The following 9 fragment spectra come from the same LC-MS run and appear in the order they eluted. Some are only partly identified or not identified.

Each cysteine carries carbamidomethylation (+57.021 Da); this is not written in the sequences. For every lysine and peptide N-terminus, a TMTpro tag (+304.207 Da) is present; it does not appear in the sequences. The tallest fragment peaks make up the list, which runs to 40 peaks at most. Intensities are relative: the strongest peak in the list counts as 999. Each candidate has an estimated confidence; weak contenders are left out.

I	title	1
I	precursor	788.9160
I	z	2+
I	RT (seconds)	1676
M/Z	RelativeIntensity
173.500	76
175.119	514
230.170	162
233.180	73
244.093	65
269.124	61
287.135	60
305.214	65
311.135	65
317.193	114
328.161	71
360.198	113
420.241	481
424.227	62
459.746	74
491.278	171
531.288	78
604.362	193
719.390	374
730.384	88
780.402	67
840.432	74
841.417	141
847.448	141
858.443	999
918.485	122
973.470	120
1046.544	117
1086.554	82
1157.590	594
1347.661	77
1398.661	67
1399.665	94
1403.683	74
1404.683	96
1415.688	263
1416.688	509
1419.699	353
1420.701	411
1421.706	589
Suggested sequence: DALDQAQQVER - very strong
Formula: C59[13C]7H110N18[15N]2O24 | Bonds covered: 8 of 10 | Neutral mass: 1575.817 Da
Ions assigned: 175.119 (y1), 244.093 (DQ internal), 287.135 (y2-NH3), 305.214 (cleaved tag), 328.161 (QAQ internal), 420.241 (b1), 491.278 (b2), 531.288 (y4), 604.362 (b3), 719.390 (b4), 730.384 (y6), 780.402 (p-NH3++), 840.432 (y7-H2O), 841.417 (y7-NH3), 847.448 (b5), 858.443 (y7), 918.485 (b6), 973.470 (y8), 1046.544 (b7), 1086.554 (y9), 1157.590 (y10)

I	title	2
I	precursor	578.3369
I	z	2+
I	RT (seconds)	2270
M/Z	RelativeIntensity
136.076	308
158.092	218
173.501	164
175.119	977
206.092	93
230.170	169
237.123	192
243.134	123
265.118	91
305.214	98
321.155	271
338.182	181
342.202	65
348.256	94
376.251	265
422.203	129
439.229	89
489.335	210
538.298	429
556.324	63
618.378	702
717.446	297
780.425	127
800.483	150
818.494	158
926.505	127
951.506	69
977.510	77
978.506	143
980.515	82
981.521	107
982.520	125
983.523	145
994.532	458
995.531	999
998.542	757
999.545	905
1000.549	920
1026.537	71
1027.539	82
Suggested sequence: ALESLYR - moderate / AIESLYR - very weak
These differ only by I and L, which have the same mass.
Neutral mass: 1154.659 Da
Ions assigned (first sequence): 136.076 (Imm-Y), 158.092 (y1-NH3), 175.119 (y1), 305.214 (cleaved tag), 321.155 (y2-NH3), 338.182 (y2), 348.256 (a1), 376.251 (b1), 489.335 (b2), 538.298 (y4), 618.378 (b3), 780.425 (y6), 800.483 (b5-H2O), 818.494 (b5)

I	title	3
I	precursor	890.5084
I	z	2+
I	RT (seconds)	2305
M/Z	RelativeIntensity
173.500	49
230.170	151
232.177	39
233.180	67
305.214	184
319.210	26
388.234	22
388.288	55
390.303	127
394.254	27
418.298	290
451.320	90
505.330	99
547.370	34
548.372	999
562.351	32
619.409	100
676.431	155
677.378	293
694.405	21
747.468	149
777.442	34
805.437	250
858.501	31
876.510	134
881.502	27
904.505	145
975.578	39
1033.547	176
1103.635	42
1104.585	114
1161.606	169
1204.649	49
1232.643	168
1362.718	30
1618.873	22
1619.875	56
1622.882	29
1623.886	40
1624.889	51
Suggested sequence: LSGDQVEAGAPK - very strong
Formula: C65[13C]14H132N16[15N]4O25 | Bonds covered: 11 of 11 | Neutral mass: 1779.002 Da
Ions assigned: 305.214 (cleaved tag), 390.303 (a1), 418.298 (b1), 451.320 (y1), 505.330 (b2), 548.372 (y2), 562.351 (b3), 619.409 (y3), 676.431 (y4), 677.378 (b4), 747.468 (y5), 777.442 (a5), 805.437 (b5), 858.501 (y6-H2O), 876.510 (y6), 881.502 (p-H2O++), 904.505 (b6), 975.578 (y7), 1033.547 (b7), 1103.635 (y8), 1104.585 (b8), 1161.606 (b9), 1204.649 (a10), 1232.643 (b10), 1362.718 (y11)

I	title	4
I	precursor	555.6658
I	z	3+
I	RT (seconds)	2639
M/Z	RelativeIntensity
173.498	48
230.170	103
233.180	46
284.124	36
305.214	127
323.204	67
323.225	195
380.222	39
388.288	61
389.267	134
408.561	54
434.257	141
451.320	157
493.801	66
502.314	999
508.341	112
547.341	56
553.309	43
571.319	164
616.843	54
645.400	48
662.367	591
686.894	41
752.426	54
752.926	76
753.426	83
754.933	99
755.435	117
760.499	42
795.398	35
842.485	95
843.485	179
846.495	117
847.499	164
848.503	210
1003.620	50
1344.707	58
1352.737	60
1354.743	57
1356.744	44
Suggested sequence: ELDPEGLRK - moderate
Neutral mass: 1663.976 Da
Ions assigned: 284.124 (PEG internal), 305.214 (cleaved tag), 389.267 (y4++), 434.257 (b1), 451.320 (y1), 493.801 (y6-NH3++), 502.314 (y6++), 547.341 (b2), 553.309 (PEGLR internal), 662.367 (b3), 760.499 (y4-NH3), 1003.620 (y6)

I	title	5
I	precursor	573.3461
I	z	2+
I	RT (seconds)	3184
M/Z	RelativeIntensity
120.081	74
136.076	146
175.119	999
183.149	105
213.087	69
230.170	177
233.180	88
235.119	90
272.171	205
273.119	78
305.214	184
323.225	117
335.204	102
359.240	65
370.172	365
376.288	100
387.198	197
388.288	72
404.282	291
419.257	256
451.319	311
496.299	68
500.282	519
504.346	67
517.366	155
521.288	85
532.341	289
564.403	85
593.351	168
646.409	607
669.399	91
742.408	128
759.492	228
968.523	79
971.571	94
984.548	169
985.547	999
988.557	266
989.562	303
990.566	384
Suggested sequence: VLEIPDR - moderate
Neutral mass: 1144.678 Da
Ions assigned: 175.119 (y1), 213.087 (PD internal), 273.119 (y2-NH3), 305.214 (cleaved tag), 370.172 (y3-NH3), 376.288 (a1), 387.198 (y3), 404.282 (b1), 500.282 (y4), 517.366 (b2), 646.409 (b3), 742.408 (y6), 759.492 (b4), 971.571 (b6)

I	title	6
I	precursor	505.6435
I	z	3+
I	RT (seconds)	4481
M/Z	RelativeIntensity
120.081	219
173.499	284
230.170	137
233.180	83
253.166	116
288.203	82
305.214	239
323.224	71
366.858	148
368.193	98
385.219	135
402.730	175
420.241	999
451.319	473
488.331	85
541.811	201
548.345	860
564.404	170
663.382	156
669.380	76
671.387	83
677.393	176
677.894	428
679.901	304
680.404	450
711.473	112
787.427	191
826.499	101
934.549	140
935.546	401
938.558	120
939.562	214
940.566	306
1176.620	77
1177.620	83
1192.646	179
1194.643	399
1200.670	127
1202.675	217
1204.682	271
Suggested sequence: DLRDFLK - strong
Formula: C57[13C]14H117N13[15N]4O18 | Bonds covered: 5 of 6 | Neutral mass: 1513.909 Da
Ions assigned: 120.081 (Imm-F), 305.214 (cleaved tag), 385.219 (LRD internal), 402.730 (b4++), 420.241 (b1), 451.319 (y1), 548.345 (y6++), 564.404 (y2), 711.473 (y3), 787.427 (b4-NH3), 826.499 (y4)

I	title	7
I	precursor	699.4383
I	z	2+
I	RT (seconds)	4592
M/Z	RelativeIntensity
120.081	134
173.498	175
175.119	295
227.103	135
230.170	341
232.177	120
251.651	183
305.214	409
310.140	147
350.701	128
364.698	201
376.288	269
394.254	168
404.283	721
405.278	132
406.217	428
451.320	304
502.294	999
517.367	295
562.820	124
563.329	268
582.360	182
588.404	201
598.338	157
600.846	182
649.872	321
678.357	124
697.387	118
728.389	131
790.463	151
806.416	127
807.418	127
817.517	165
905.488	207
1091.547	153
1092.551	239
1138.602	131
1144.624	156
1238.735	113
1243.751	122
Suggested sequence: VLAIDMK - weak / VLALDMK - weak
These differ only by I and L, which have the same mass.
Neutral mass: 1396.862 Da
Ions assigned (first sequence): 305.214 (cleaved tag), 376.288 (a1), 404.283 (b1), 451.320 (y1), 517.367 (b2), 582.360 (y2), 588.404 (b3), 697.387 (y3)

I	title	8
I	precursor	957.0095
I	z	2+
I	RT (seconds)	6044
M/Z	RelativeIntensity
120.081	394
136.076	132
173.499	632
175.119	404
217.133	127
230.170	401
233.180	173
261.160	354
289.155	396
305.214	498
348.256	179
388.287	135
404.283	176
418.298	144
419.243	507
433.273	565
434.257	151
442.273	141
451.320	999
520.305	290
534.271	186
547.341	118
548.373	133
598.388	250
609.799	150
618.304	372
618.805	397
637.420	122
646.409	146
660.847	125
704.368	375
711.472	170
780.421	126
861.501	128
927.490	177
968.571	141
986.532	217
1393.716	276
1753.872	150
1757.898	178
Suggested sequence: QSPYFPLLEDLMR - strong
Formula: C82[13C]7H138N18[15N]2O24S | Bonds covered: 7 of 12 | Neutral mass: 1912.004 Da
Ions assigned: 120.081 (Imm-F), 136.076 (Imm-Y), 175.119 (y1), 305.214 (cleaved tag), 419.243 (y3), 433.273 (b1), 520.305 (b2), 534.271 (y4), 780.421 (b4), 927.490 (b5), 986.532 (y8), 1393.716 (y11)

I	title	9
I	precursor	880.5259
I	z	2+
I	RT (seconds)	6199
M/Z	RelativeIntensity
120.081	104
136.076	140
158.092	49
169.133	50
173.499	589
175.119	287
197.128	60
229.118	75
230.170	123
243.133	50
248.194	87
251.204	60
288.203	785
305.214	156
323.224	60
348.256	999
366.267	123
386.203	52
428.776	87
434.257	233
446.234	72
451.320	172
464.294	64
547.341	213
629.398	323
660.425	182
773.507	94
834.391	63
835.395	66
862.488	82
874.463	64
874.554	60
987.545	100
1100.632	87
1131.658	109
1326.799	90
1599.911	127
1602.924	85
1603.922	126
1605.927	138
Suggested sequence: ELLLTAADLLDLR - very strong
Formula: C73[13C]7H139N17[15N]2O24 | Bonds covered: 8 of 12 | Neutral mass: 1759.037 Da
Ions assigned: 158.092 (y1-NH3), 175.119 (y1), 229.118 (DL internal), 288.203 (y2), 305.214 (cleaved tag), 386.203 (y3-NH3), 434.257 (b1), 547.341 (b2), 629.398 (y5), 660.425 (b3), 773.507 (b4), 874.554 (b5), 987.545 (y9), 1100.632 (y10), 1131.658 (b8), 1326.799 (y12)

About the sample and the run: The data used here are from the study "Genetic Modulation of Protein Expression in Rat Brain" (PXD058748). The origin of the sample is Rattus norvegicus. Recorded for this sample: material: whole brain. Protease: trypsin. For these measurements the instrument was Orbitrap Fusion and fragmentation was done by HCD.